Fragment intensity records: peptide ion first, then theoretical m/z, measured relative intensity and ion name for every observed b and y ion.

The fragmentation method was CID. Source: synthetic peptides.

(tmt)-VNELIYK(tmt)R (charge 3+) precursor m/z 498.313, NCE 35
[175.119] 9 [y1]
[329.239] 5 [b1]
[348.224] 4 [y3++]
[404.766] 2 [y4++]
[443.282] 6 [b2]
[461.308] 100 [y5++]
[525.829] 2 [y6++]
[572.324] 47 [b3]
[582.851] 18 [y7++]
[659.910] 53 [b7++]
[685.408] 25 [b4]
[695.440] 2 [y3]
[798.492] 9 [b5]
[808.524] 1 [y4]
[961.556] 2 [b6]
[1164.694] 1 [y7]

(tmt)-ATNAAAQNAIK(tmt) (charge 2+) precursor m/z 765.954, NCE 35
[301.207] 19 [b1]
[376.276] 97 [y1]
[402.255] 5 [b2]
[472.790] 5 [y7++]
[489.360] 27 [y2]
[508.309] 5 [y8++]
[516.298] 27 [b3]
[560.397] 32 [y3]
[565.330] 5 [y9++]
[587.335] 32 [b4]
[658.372] 49 [b5]
[674.440] 35 [y4]
[729.409] 100 [b6]
[802.498] 24 [y5]
[857.468] 32 [b7]
[873.536] 54 [y6]
[944.573] 43 [y7]
[971.511] 27 [b8]
[1015.610] 24 [y8]
[1042.548] 43 [b9]
[1129.653] 19 [y9]
[1155.632] 49 [b10]
[1230.700] 30 [y10]

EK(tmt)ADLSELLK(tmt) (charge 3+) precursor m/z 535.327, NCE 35
[301.726] 2 [y3++]
[366.247] 2 [y4++]
[376.276] 87 [y1]
[393.732] 6 [b5++]
[409.763] 3 [y5++]
[437.248] 9 [b6++]
[466.305] 4 [y6++]
[487.308] 4 [b2]
[489.360] 68 [y2]
[501.769] 31 [b7++]
[523.818] 19 [y7++]
[558.345] 59 [b3]
[559.337] 41 [y8++]
[602.444] 23 [y3]
[614.853] 100 [b9++]
[673.372] 4 [b4]
[731.486] 3 [y4]
[737.966] 3 [y9++]
[786.456] 5 [b5]
[818.518] 2 [y5]
[873.488] 2 [b6]
[1002.531] 1 [b7]

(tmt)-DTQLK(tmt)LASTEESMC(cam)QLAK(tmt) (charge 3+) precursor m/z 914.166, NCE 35
[345.197] 34 [b1]
[376.276] 82 [y1]
[446.245] 4 [b2]
[447.313] 47 [y2]
[490.267] 3 [y6++]
[522.826] 25 [b5++]
[533.783] 3 [y7++]
[560.397] 32 [y3]
[574.303] 9 [b3]
[579.368] 51 [b6++]
[598.304] 4 [y8++]
[614.887] 51 [b7++]
[658.403] 28 [b8++]
[662.826] 3 [y9++]
[687.387] 13 [b4]
[688.456] 25 [y4]
[708.927] 33 [b9++]
[713.349] 4 [y10++]
[756.865] 21 [y11++]
[773.448] 57 [b10++]
[792.384] 16 [y12++]
[837.969] 50 [b11++]
[848.486] 64 [y5]
[881.485] 100 [b12++]
[947.006] 45 [b13++]
[979.527] 20 [y6]
[1027.021] 39 [b14++]
[1044.645] 11 [b5]
[1066.559] 39 [y7]
[1084.097] 14 [y15++]
[1091.050] 63 [b15++]
[1148.126] 59 [y16++]
[1157.729] 8 [b6]
[1183.111] 47 [b17++]
[1195.601] 25 [y8]
[1198.650] 41 [y17++]
[1228.767] 16 [b7]
[1315.799] 5 [b8]
[1324.644] 7 [y9]
[1425.692] 4 [y10]
[1512.724] 11 [y11]
[1545.889] 3 [b10]
[1583.761] 4 [y12]
[1674.931] 8 [b11]
[1696.845] 1 [y13]
[1761.964] 3 [b12]
[1893.004] 4 [b13]

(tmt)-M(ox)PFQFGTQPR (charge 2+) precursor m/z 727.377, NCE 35
[272.172] 5 [y2]
[377.206] 22 [b1]
[400.230] 2 [y3]
[501.278] 1 [y4]
[539.277] 3 [y9++]
[558.299] 7 [y5]
[621.327] 2 [b3]
[705.368] 14 [y6]
[749.385] 5 [b4]
[833.426] 7 [y7]
[896.454] 4 [b5]
[953.475] 2 [b6]
[980.495] 3 [y8]
[1054.523] 3 [b7]
[1077.548] 100 [y9]
[1182.582] 8 [b8]

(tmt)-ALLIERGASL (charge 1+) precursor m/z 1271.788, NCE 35
[414.291] 40 [b2]
[503.294] 46 [y5]
[527.375] 100 [b3]
[632.336] 7 [y6]
[640.460] 81 [b4]
[745.420] 8 [y7]
[769.502] 78 [b5]
[858.504] 13 [y8]
[925.603] 79 [b6]
[971.588] 14 [y9]
[982.625] 13 [b7]
[1053.662] 19 [b8]
[1140.694] 60 [b9]

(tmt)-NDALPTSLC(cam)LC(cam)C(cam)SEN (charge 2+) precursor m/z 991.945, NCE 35
[344.213] 1 [b1]
[459.240] 14 [b2]
[509.166] 3 [y4]
[530.277] 23 [b3]
[643.361] 100 [b4]
[669.197] 6 [y5]
[782.281] 6 [y6]
[841.462] 11 [b6]
[928.494] 8 [b7]
[942.311] 23 [y7]
[1041.578] 28 [b8]
[1055.396] 5 [y8]
[1142.427] 8 [y9]
[1201.608] 8 [b9]
[1314.693] 10 [b10]
[1340.528] 68 [y11]
[1453.612] 8 [y12]
[1474.723] 6 [b11]
[1634.754] 2 [b12]

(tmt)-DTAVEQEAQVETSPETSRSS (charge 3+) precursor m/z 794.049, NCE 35
[345.197] 11 [b1]
[349.183] 2 [y3]
[436.215] 2 [y4]
[517.282] 5 [b3]
[537.263] 27 [y5]
[540.744] 2 [y10++]
[590.278] 5 [y11++]
[616.350] 16 [b4]
[654.307] 11 [y12++]
[689.826] 11 [y13++]
[745.393] 25 [b5]
[754.347] 18 [y14++]
[763.358] 100 [y7]
[818.376] 5 [y15++]
[850.390] 27 [y8]
[873.452] 11 [b6]
[882.898] 5 [y16++]
[932.432] 7 [y17++]
[951.438] 16 [y9]
[967.951] 2 [y18++]
[1002.494] 9 [b7]
[1018.474] 7 [y19++]
[1073.531] 11 [b8]
[1080.480] 23 [y10]
[1094.532] 20 [b18++]
[1179.549] 5 [y11]
[1201.590] 9 [b9]
[1300.658] 2 [b10]
[1429.701] 7 [b11]

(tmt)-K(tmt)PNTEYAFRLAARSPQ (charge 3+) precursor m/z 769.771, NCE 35
[244.129] 7 [y2]
[294.218] 3 [b1++]
[331.161] 4 [y3]
[342.744] 1 [b2++]
[371.714] 1 [y7++]
[399.766] 5 [b3++]
[450.289] 2 [b4++]
[487.262] 3 [y4]
[514.811] 15 [b5++]
[523.299] 2 [y9++]
[558.299] 10 [y5]
[587.428] 37 [b1]
[596.342] 20 [b6++]
[629.337] 8 [y6]
[631.861] 38 [b7++]
[640.349] 89 [y11++]
[684.481] 7 [b2]
[704.870] 10 [y12++]
[705.395] 37 [b8++]
[742.421] 31 [y7]
[755.394] 30 [y13++]
[783.446] 13 [b9++]
[798.524] 4 [b3]
[812.416] 2 [y14++]
[839.988] 5 [b10++]
[860.942] 100 [y15++]
[875.506] 9 [b11++]
[898.522] 2 [y8]
[899.571] 4 [b4]
[911.025] 13 [b12++]
[989.075] 10 [b13++]
[1028.614] 38 [b5]
[1032.591] 9 [b14++]
[1045.590] 6 [y9]
[1081.118] 6 [b15++]
[1191.677] 2 [b6]
[1262.714] 6 [b7]
[1279.691] 2 [y11]
[1409.783] 1 [b8]

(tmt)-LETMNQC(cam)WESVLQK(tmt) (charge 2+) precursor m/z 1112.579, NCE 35
[343.254] 18 [b1]
[376.276] 43 [y1]
[472.297] 58 [b2]
[504.334] 30 [y2]
[573.345] 30 [b3]
[617.418] 82 [y3]
[703.869] 4 [y9++]
[704.385] 37 [b4]
[716.487] 23 [y4]
[803.519] 100 [y5]
[818.428] 53 [b5]
[932.561] 44 [y6]
[941.455] 1 [y13++]
[946.487] 45 [b6]
[1118.641] 6 [y7]
[1278.671] 56 [y8]
[1292.596] 25 [b8]
[1406.730] 15 [y9]
[1421.639] 44 [b9]
[1508.671] 15 [b10]
[1520.773] 25 [y10]
[1607.740] 21 [b11]
[1651.813] 9 [y11]
[1720.824] 22 [b12]
[1752.861] 23 [y12]
[1848.882] 10 [b13]
[1881.904] 8 [y13]